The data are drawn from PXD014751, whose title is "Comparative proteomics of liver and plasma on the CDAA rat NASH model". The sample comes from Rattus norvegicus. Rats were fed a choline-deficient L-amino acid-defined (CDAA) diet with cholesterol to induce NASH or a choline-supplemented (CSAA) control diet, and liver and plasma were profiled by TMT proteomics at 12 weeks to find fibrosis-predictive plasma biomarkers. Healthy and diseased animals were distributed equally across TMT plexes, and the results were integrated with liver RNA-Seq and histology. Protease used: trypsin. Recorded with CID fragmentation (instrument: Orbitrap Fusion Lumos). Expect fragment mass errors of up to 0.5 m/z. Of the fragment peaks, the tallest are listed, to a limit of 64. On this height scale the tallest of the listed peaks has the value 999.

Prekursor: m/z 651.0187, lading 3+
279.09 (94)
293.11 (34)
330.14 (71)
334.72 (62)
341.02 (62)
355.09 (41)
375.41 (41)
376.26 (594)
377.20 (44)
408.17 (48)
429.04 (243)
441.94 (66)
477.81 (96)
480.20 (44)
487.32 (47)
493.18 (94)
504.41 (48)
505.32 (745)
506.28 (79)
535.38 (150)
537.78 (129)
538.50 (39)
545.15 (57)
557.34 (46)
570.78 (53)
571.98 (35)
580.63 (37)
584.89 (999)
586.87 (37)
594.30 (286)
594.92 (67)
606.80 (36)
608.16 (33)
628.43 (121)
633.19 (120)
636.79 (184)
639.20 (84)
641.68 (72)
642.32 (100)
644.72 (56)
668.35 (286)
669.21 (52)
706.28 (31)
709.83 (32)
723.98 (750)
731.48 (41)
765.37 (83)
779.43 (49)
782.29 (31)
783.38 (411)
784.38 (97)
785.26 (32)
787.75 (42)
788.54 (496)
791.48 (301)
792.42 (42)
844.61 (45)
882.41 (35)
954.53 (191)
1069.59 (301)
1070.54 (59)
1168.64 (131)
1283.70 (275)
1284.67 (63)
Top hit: [TMT6plex]-LLTAYYDVDYEK[TMT6plex]
Estimated confidence: 99%
Modifications: a TMT 6/10/11-plex tag on the N-terminus and a TMT 6/10/11-plex tag on K12; Monoisotopic mass: 1950.0392 Da; Bond coverage: 9 of 11; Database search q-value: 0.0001; From protein: Protein disulfide-isomerase A3 (Pdia3, P11598); Species: Rattus norvegicus; Measured neutral mass: 1950.034 Da; Cleavage: one end was not made by the enzyme; Stretches of unproven order: L1-T3
Fragment ions: [(334.72, "y3^2"), (376.26, "y1"), (377.20, "y1 13C"), (477.81, "b6^2"), (487.32, "y2-H2O"), (505.32, "y2"), (506.28, "y2 13C"), (535.38, "b7^2"), (557.34, "b3"), (584.89, "b8^2"), (628.43, "b4"), (642.32, "b9^2"), (668.35, "y3"), (669.21, "y3 13C"), (723.98, "b10^2"), (765.37, "y4-H2O"), (779.43, "b11-H2O^2"), (783.38, "y4"), (784.38, "y4 13C"), (788.54, "b11^2"), (791.48, "b5"), (792.42, "b5 13C"), (882.41, "y5"), (954.53, "b6"), (1069.59, "b7"), (1070.54, "b7 13C"), (1168.64, "b8"), (1283.70, "b9"), (1284.67, "b9 13C")]